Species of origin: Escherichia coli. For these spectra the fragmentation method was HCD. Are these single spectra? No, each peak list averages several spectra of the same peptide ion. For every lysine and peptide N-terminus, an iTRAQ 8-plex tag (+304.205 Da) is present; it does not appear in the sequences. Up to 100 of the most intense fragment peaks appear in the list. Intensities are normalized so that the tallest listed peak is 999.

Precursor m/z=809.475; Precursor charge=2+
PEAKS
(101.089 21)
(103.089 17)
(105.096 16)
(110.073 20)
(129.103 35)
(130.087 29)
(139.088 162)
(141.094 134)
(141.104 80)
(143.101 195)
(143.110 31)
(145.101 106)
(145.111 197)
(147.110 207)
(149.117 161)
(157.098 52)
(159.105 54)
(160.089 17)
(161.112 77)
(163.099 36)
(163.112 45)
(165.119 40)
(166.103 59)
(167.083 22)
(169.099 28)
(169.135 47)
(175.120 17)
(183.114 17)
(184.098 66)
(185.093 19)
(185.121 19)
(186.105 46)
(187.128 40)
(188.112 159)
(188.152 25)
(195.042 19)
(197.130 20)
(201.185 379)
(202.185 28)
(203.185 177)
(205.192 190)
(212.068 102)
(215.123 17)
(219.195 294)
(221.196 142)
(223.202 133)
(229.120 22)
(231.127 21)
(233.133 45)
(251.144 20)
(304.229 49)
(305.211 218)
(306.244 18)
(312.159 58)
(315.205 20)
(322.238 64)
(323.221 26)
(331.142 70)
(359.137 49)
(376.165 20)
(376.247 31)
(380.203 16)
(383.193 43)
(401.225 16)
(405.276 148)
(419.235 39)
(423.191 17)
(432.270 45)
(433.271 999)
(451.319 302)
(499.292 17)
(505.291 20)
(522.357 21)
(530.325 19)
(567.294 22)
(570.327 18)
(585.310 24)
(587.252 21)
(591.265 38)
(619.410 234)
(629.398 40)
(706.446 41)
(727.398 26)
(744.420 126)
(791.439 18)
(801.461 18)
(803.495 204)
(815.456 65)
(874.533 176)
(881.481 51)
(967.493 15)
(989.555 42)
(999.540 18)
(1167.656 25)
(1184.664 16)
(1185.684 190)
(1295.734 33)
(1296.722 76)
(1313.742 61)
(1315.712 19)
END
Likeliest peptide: QPVDAPSPAK [confident]
PTMs: only the fixed ones
Theoretical neutral mass: 1616.9347 Da
Matched intensity: 38%
Bond coverage: 9 of 9
Protein: Isochorismatase family protein YecD (yecD, P0ADI7)
Taxon: Escherichia coli
Order taken from the database: none
Identified fragments: 305.211: tag ion | 312.159: internal PVD | 383.193: internal PVDA | 405.276: a1 | 433.271: b1 | 451.319: y1 | 522.357: y2 | 530.325: b2 | 619.410: y3 | 629.398: b3 | 706.446: y4 | 727.398: b4-NH3 | 744.420: b4 | 803.495: y5 | 815.456: b5 | 874.533: y6 | 989.555: y7 | 999.540: b7 | 1185.684: y9